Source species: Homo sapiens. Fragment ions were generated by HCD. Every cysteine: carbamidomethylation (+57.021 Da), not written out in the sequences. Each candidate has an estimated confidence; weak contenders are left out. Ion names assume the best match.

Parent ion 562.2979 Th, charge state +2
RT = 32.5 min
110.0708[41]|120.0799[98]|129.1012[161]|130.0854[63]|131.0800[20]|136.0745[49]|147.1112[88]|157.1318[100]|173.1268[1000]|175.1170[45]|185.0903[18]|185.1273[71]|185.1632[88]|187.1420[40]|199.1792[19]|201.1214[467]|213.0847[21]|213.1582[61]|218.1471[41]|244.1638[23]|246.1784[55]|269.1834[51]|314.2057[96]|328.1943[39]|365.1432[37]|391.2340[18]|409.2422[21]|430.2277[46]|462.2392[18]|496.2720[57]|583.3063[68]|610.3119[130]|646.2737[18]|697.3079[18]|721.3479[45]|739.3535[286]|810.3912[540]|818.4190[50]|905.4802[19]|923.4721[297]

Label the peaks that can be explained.
y1 +K	147.1112
y2 +V	246.1784
y3 +Y	409.2422
y4 +S	496.2720
y5 +N	610.3119
y6 +E	739.3535
y7 +A	810.3912
y8 +L	923.4721
y8++	462.2392
b2 +SL	201.1214
b3 +L	314.2057
y1-H2O	129.1012
y1-NH3	130.0854
y6-H2O	721.3479
a2	173.1268
internal LA-CO	157.1318
internal LA	185.1273
internal NSY	365.1432
Imm-Y	136.0745

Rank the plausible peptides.
SLLAENSYVK
Confidence: 0.99

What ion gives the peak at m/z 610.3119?
m/z 610.3119 is assigned as y5, that is, the last 5 residues (NSYVK), charge 1+.